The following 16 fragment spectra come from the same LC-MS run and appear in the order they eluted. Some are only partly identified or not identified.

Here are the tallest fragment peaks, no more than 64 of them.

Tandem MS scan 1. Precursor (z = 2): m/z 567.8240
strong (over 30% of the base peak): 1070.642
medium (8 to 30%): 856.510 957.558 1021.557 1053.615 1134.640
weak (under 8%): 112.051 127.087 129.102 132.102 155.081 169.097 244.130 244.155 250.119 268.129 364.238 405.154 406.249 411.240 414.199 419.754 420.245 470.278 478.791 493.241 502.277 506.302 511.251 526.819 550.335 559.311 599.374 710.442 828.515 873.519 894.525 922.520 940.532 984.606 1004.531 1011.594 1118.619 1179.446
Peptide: RRKTGKEM[Oxidation]L
Confidence in the match: good
Competing matches: none in contention
Backbone bonds with an ion: 4 of 8
Assigned peaks:
132.102,y1
364.238,b6^2+
419.754,b7-18^2+
420.245,b7-17^2+
502.277,b8^2+
559.311,p-17^2+
599.374,b5
710.442,b6-17
828.515,a7
856.510,b7
1134.640,p

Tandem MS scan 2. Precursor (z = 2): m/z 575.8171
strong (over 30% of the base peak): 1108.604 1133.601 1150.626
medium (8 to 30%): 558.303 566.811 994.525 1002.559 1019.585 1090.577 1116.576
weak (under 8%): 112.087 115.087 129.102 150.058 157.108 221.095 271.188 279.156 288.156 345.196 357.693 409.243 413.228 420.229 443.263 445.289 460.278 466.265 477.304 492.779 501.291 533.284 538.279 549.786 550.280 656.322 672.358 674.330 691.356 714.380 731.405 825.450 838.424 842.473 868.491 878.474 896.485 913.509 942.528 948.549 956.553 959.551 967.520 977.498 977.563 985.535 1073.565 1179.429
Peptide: RRFDRKAAM
Confidence in the match: firm
Competing matches: none in contention
Backbone bonds with an ion: 7 of 8
Assigned peaks:
112.087,Imm-R-17
150.058,y1
221.095,y2
288.156,b4^2+
357.693,b5-17^2+
420.229,y4
460.278,b3
492.779,b8-17^2+
501.291,b8^2+
566.811,p-18^2+
674.330,y6-17
691.356,y6
714.380,b5-17
731.405,b5
838.424,y7
842.473,b6-17
913.509,b7-17
977.498,y8-17
994.525,y8
1150.626,p

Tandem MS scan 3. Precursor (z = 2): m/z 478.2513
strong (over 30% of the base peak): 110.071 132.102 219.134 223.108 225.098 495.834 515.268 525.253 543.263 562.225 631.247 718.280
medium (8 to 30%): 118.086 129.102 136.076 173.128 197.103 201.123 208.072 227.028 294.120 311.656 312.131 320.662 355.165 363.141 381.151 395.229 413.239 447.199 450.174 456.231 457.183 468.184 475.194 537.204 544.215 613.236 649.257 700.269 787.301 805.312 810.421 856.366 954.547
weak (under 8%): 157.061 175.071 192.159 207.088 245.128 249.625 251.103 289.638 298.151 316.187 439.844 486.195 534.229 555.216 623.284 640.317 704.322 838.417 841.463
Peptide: ARNNSPPTV
Confidence in the match: firm
Competing matches: none in contention
Backbone bonds with an ion: 5 of 8
Assigned peaks:
118.086,y1
201.123,y2-18
219.134,y2
311.656,b6-18^2+
316.187,y3
320.662,b6^2+
395.229,y4-18
413.239,y4
456.231,b4
515.268,a5
525.253,b5-18
543.263,b5
623.284,b6-17
640.317,b6
810.421,a8
838.417,b8

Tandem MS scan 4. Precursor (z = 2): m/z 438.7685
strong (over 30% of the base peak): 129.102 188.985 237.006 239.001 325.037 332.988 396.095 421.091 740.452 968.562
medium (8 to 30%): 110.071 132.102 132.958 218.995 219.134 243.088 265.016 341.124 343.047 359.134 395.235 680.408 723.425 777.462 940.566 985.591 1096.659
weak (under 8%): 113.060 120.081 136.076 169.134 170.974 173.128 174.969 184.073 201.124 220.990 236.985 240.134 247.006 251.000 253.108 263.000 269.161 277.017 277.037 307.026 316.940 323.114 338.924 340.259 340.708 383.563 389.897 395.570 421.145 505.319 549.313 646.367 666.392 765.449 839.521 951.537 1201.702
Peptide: VPPKVSHI
Confidence in the match: tentative
Competing matches: VPQALVHL (speculative)
The evidence is split between these peptides.
Assigned peaks for the leading candidate:
110.071,Imm-H
132.102,y1
169.134,a2
269.161,y2
340.708,y6^2+
680.408,y6
777.462,y7

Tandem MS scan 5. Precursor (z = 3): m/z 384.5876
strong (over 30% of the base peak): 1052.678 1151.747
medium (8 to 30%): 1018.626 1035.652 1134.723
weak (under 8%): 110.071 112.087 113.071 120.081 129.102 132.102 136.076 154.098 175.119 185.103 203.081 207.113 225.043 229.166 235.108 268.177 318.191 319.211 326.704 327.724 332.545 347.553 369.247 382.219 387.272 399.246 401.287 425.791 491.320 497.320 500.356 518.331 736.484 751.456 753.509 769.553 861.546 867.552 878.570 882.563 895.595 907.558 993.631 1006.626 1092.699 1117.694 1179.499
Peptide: KRNPRLIRV
Confidence in the match: good
Competing matches: none in contention
Backbone bonds with an ion: 5 of 8
Assigned peaks:
112.087,Imm-R-17
268.177,b2-17
318.191,b5-17^2+
326.704,b5^2+
382.219,b3-17
387.272,y3
399.246,b3
500.356,y4
736.484,y6-17
753.509,y6
861.546,b7-17
867.552,y7
878.570,b7
1006.626,y8-17
1151.747,p

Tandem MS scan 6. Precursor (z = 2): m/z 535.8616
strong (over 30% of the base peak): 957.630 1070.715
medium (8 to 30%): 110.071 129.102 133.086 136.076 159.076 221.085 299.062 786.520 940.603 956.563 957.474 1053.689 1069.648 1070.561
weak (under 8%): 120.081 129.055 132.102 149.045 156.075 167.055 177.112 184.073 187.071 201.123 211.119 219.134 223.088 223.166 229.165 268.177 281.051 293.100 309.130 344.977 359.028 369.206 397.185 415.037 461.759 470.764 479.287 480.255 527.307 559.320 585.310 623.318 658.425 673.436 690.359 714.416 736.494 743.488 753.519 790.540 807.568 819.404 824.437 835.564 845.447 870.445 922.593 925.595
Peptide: KRKLARVSL
Confidence in the match: good
Competing matches: none in contention
Backbone bonds with an ion: 5 of 8
Assigned peaks:
132.102,y1
201.123,y2-18
219.134,y2
268.177,b2-17
658.425,y6
736.494,b6-17
753.519,b6
786.520,y7
835.564,b7-17
922.593,b8-17
925.595,y8-17
1070.715,p

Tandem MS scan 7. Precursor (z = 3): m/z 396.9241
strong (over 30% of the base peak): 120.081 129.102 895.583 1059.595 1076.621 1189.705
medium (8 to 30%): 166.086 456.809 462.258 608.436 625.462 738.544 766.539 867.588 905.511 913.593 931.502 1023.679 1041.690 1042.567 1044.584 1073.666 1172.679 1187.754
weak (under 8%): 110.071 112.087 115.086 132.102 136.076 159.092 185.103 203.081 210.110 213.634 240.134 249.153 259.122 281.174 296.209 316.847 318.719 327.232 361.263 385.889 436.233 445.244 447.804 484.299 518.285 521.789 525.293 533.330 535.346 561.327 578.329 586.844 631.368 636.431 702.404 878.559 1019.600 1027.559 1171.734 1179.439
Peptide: KRRLVIEKF
Confidence in the match: good
Competing matches: none in contention
Backbone bonds with an ion: 4 of 8
Assigned peaks:
112.087,Imm-R-17
120.081,Imm-F
166.086,y1
318.719,b5-17^2+
327.232,b5^2+
636.431,b5-17
738.544,a6
766.539,b6
867.588,a7
878.559,b7-17
895.583,b7
1023.679,b8

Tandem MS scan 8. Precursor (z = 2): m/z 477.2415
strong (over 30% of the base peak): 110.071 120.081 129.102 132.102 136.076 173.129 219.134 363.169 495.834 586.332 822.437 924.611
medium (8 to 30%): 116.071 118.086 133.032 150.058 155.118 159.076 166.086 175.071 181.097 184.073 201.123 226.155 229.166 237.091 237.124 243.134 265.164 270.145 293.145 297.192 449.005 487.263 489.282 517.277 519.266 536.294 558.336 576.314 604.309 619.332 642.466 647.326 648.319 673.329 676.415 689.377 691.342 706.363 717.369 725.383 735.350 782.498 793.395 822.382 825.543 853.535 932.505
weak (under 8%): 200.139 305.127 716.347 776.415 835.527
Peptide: MPKAGYSSI
Confidence in the match: firm
Competing matches: none in contention
Backbone bonds with an ion: 6 of 8
Assigned peaks:
132.102,y1
136.076,Imm-Y
201.123,y2-18
219.134,y2
243.134,b5^2+
297.192,PKA internal
517.277,PKAGY internal
604.309,PKAGYS internal
648.319,b6
725.383,y7
735.350,b7
822.382,b8
822.437,y8

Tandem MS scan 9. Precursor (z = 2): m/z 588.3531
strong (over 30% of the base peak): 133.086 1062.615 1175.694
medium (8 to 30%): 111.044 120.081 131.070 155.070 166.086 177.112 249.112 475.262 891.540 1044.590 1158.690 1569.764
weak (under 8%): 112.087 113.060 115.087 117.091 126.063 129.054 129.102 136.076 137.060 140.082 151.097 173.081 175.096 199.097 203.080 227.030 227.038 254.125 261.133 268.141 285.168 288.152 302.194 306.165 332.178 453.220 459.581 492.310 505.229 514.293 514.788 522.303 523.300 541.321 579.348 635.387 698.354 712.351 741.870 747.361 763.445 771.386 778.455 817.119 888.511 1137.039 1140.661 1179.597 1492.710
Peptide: QRKQIFSRL
Confidence in the match: good
Competing matches: none in contention
Backbone bonds with an ion: 5 of 8
Assigned peaks:
112.087,Imm-R-17
120.081,Imm-F
268.141,b2-17
285.168,b2
514.293,b8-17^2+
522.303,y4
541.321,b4
579.348,p-18^2+
635.387,y5
763.445,y6
888.511,b7
891.540,y7
1175.694,p

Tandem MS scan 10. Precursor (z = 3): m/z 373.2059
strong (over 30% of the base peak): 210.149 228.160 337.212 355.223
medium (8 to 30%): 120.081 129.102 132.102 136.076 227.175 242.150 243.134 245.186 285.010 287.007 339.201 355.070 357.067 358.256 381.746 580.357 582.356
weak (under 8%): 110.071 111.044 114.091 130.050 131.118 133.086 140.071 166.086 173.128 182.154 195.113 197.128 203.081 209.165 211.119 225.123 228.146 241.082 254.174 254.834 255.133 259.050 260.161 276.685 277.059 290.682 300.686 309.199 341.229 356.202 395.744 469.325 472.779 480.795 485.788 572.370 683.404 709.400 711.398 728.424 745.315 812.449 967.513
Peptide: ARLKMQEEL
Confidence in the match: good
Competing matches: none in contention
Backbone bonds with an ion: 6 of 8
Assigned peaks:
114.091,y1-18
132.102,y1
211.119,b2-17
228.146,b2
243.134,y2-18
300.686,b5^2+
341.229,b3
356.202,b6-17^2+
469.325,b4
582.356,b5-18
711.398,b6-17
728.424,b6

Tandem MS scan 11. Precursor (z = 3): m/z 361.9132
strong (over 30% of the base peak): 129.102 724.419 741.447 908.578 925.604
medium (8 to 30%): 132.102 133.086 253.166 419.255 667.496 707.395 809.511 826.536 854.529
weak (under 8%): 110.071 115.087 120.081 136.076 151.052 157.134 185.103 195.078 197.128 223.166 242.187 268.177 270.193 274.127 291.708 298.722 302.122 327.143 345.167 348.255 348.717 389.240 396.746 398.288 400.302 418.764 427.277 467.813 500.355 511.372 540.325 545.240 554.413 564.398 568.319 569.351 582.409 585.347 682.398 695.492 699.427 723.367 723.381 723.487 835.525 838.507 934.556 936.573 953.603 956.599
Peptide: IRIKAIKEL
Confidence in the match: fair
Competing matches: RLLKALKEL (speculative)
The evidence is split between these peptides.
Assigned peaks for the leading candidate:
132.102,y1
253.166,b2-17
270.193,b2
291.708,b5^2+
389.240,y3
467.813,b8-18^2+
511.372,b4
554.413,a5
564.398,b5-18
582.409,b5
667.496,a6
695.492,b6

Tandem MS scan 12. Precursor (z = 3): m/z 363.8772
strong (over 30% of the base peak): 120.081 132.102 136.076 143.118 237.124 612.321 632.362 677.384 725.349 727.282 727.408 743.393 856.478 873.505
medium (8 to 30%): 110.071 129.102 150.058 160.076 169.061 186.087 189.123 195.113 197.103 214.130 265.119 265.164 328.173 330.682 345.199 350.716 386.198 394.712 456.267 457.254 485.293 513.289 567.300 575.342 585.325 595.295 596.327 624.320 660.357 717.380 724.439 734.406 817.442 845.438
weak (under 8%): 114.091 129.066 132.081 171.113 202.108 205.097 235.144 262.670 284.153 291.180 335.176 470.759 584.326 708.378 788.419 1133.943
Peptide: GRNKFGQLGL
Confidence in the match: firm
Competing matches: none in contention
Backbone bonds with an ion: 7 of 9
Assigned peaks:
114.091,y1-18
120.081,Imm-F
132.102,y1
171.113,y2-18
189.123,y2
197.103,b2-17
214.130,b2
328.173,b3
330.682,b6^2+
386.198,b7-17^2+
394.712,b7^2+
456.267,b4
470.759,b9-18^2+
585.325,b5-18
632.362,a6
660.357,b6
788.419,b7

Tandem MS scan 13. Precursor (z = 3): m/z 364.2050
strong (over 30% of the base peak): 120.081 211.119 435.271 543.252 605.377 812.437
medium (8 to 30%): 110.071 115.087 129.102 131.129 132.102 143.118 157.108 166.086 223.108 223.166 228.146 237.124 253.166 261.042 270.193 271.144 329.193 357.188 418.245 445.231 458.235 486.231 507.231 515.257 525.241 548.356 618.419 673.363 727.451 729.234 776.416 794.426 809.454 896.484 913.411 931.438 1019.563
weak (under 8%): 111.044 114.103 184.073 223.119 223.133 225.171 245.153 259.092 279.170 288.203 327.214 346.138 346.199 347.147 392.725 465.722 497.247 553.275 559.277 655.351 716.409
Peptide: AREEGIRLF
Confidence in the match: firm
Competing matches: none in contention
Backbone bonds with an ion: 8 of 8
Assigned peaks:
120.081,Imm-F
166.086,y1
211.119,b2-17
228.146,b2
259.092,EE internal
270.193,IR internal
279.170,y2
327.214,GIR internal
329.193,a3
357.188,b3
418.245,y3-17
435.271,y3
458.235,a4
486.231,b4
515.257,a5
525.241,b5-18
543.252,b5
548.356,y4
605.377,y5
716.409,y6-18
794.426,b7-18
812.437,b7
1019.563,y8

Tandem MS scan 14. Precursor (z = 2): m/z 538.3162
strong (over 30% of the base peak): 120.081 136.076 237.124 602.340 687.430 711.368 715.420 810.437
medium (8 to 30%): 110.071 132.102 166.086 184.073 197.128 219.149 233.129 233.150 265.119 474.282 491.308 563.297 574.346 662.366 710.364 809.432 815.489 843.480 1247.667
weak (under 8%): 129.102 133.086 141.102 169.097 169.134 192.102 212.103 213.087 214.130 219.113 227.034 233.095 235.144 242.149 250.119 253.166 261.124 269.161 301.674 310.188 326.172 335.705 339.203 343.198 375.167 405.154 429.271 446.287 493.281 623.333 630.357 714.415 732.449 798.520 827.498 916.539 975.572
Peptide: GRLFQLQTL
Confidence in the match: firm
Competing matches: none in contention
Backbone bonds with an ion: 6 of 8
Assigned peaks:
120.081,Imm-F
132.102,y1
214.130,b2
233.150,y2
301.674,b5^2+
310.188,b3-17
343.198,y3-18
446.287,a4
474.282,b4
574.346,a5
602.340,b5
687.430,a6
715.420,b6
815.489,a7
843.480,b7

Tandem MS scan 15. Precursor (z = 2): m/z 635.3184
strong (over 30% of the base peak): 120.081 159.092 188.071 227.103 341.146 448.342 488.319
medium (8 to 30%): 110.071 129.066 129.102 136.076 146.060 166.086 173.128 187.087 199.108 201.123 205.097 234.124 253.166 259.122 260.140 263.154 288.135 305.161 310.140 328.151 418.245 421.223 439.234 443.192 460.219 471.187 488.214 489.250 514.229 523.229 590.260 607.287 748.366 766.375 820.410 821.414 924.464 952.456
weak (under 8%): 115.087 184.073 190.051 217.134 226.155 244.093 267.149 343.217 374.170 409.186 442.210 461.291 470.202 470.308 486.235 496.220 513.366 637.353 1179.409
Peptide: KYFPETWIW
Confidence in the match: firm
Competing matches: none in contention
Backbone bonds with an ion: 4 of 8
Assigned peaks:
120.081,Imm-F
136.076,Imm-Y
159.092,Imm-W
187.087,y1-18
205.097,y1
421.223,b3-18
439.234,b3
748.366,b6-18
766.375,b6
924.464,a7
952.456,b7

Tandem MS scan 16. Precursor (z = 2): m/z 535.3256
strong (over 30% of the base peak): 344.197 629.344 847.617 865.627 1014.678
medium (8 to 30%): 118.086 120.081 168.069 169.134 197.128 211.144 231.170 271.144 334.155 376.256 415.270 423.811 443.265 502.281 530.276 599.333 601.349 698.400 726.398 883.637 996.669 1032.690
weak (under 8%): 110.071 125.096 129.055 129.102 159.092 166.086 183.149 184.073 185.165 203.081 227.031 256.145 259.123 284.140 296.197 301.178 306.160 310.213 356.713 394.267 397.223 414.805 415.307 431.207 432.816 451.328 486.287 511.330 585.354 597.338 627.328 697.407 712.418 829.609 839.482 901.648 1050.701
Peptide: VPVFWPILV
Confidence in the match: firm
Competing matches: none in contention
Backbone bonds with an ion: 7 of 8
Assigned peaks:
118.086,y1
120.081,Imm-F
159.092,Imm-W
169.134,a2
197.128,b2
231.170,y2
296.197,b3
344.197,PVF internal
397.223,WPI internal
415.270,a4
431.207,FWP internal
443.265,b4
530.276,PVFW internal
601.349,a5
627.328,PVFWP internal
629.344,b5
698.400,a6
726.398,b6
839.482,b7

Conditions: organism=Homo sapiens. The analysis was done without digesting the sample with a protease. The instrument in this experiment was orbitrap.